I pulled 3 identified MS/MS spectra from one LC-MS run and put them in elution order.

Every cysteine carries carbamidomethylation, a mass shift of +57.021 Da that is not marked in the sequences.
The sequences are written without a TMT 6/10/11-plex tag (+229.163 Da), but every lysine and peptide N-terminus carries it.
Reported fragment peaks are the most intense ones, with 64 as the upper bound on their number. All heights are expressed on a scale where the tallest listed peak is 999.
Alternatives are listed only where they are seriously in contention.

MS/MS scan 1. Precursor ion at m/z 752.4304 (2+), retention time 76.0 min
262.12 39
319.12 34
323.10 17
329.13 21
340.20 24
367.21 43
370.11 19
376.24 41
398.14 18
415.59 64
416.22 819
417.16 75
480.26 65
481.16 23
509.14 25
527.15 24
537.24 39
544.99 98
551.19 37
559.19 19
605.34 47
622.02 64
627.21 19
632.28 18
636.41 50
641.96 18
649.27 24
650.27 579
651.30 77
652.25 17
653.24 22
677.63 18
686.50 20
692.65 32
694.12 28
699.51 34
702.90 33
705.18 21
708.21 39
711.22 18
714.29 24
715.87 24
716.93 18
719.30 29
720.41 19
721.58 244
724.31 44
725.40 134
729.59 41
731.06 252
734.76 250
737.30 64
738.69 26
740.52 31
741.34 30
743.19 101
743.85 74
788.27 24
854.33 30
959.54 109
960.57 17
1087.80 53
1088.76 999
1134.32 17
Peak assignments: y2 +GW = 262.12; y3 +G = 319.12; y4 +P = 416.22; y8 = 854.33; b1 +H = 367.21; b2 +L = 480.26; b3 +G = 537.24; b4 +L = 650.27; b7 +VPL = 959.54; b8 +E = 1088.76; y5-18 = 527.15; y7-18 = 737.30; a5 = 721.58; y5 or b8^2 = 544.99; prec-18^2 = 743.19; y4 iso1 = 417.16; b2 iso1 = 481.16; b4 iso1 = 651.30; b7 iso1 = 960.57
Putative IDs:
1) HLGLVPLEPGGW - 99%
Mods: only the fixed ones
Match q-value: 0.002
Order taken from the database: V5-L7, G11-W12

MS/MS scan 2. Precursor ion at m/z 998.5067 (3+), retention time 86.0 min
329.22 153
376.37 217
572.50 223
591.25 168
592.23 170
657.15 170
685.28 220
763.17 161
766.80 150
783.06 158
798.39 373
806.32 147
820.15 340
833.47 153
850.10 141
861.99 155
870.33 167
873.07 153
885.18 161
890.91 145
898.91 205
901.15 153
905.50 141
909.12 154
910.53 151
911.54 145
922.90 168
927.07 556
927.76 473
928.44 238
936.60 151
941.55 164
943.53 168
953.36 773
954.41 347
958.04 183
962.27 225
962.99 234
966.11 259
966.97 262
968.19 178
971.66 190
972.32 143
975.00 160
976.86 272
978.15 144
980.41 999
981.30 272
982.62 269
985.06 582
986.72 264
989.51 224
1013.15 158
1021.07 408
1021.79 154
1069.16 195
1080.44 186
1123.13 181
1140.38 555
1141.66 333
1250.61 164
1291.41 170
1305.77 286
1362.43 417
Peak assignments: y1 +K = 376.37; y3 +TN = 591.25; y6 +GSA = 806.32; y7 +F = 953.36; y9 +CD[+21.9819] = 1250.61; y13^2 = 870.33; y14^2 +G = 898.91; y15^2 +G = 927.07; y16^2 +D = 985.06; b1 +V = 329.22; b4 +ENI = 685.28; b5 +L = 798.39; b8 +LND = 1140.38; b16^2 = 1021.07; b18^2 +FG = 1123.13; b15-18^2 = 943.53; y7 iso1 = 954.41
Putative IDs:
1) VENILLNDGGNYVLCDFGSATNK with a sodium ion in place of a proton (+21.982 Da) (unlocalised) - 90%

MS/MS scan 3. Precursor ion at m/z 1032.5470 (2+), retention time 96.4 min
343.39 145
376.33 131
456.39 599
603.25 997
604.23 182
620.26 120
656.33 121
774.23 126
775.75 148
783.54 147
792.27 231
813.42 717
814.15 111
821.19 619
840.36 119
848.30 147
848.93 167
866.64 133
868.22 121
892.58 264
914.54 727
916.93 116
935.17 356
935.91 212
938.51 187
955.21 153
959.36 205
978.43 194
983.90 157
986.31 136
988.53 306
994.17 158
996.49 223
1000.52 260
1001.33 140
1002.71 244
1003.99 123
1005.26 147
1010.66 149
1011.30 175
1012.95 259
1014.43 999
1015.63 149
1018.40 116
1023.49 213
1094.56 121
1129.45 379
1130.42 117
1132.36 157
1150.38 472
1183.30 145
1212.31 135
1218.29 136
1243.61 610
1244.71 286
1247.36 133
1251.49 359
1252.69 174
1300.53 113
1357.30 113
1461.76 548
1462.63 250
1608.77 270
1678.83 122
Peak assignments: y7 = 821.19; y8 +N = 935.17; y10 +SQ = 1150.38; y11 +T = 1251.49; y13 +PI = 1461.76; y14 +F = 1608.77; b1 +L = 343.39; b2 +I = 456.39; b3 +F = 603.25; b5 +PI = 813.42; b6 +T = 914.54; b8 +SQ = 1129.45; b9 +N = 1243.61; y10-18 = 1132.36; b13-18 = 1678.83; prec-18^2 = 1023.49; b3 iso1 = 604.23; b8 iso1 = 1130.42; b9 iso1 = 1244.71; y13 iso1 = 1462.63
Putative IDs:
1) LIFPITSQNPNELSDF - 99%
Mods: only the fixed ones
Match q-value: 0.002
Order taken from the database: P4-I5, S7-Q8, P10-F16

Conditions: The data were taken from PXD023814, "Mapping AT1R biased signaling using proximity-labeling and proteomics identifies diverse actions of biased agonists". Material from Homo sapiens was analysed. Conditions of this sample: material: cells (streptavidin-enriched proximity-labeled proteins); genotype: doxycycline-inducible AT1R-APEX overexpression; extract: biotin-streptavidin enrichment; method: TMT multiplexed labeling, Orbitrap. Peptides were produced with trypsin as the protease. Fragment ions were generated by CID. Low-resolution MS/MS; allow 0.5 m/z on fragment masses.